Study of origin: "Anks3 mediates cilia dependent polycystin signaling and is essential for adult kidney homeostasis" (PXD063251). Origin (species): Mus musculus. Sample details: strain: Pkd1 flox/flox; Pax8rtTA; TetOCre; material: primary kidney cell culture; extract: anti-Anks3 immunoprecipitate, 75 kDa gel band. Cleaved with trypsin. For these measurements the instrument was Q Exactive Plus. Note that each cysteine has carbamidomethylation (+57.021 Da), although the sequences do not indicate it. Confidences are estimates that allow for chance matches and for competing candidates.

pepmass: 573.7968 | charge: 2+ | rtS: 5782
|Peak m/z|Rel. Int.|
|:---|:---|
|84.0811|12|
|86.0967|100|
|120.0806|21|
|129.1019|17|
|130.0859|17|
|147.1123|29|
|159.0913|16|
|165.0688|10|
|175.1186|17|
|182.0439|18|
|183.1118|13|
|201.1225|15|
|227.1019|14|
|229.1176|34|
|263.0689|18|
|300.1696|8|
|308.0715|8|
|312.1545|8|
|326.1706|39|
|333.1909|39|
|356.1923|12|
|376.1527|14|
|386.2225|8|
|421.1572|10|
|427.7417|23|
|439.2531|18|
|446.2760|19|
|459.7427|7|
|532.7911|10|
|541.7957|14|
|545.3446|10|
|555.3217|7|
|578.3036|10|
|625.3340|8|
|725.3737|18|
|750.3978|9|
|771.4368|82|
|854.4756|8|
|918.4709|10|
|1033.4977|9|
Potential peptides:
- LDM(ox)PEVLWK (0.99)
PTMs: oxidation on M3
Mass error: -0.0 ppm
Cleavages seen: 7 of 8
Protein: Crooked neck-like protein 1 (Crnkl1, P63154)
Position in protein: 511-519
Organism: Mus musculus
Measured neutral mass: 1145.579 Da
Order not shown by the fragments: P4-E5
Peaks accounted for:
84.08 imm. K-NH3
86.10 imm. L/I
129.10 y1-H2O+
130.09 y1-NH3+
147.11 y1+
159.09 imm. W
201.12 a2+
227.10 int PE
229.12 b2+
263.07 int DM(ox)
300.17 int LW
312.15 b3-CH4SO+
326.17 int PEV
333.19 y2+
376.15 b3+
386.22 y6++
427.74 y7-CH4SO++
439.25 int PEVL
446.28 y3+
459.74 y7++
541.80 p-CH4SO++
545.34 y4+
625.33 int PEVLW
750.40 b7-CH4SO+
771.44 y6+
854.48 y7-CH4SO+
918.47 y7+
1033.50 y8+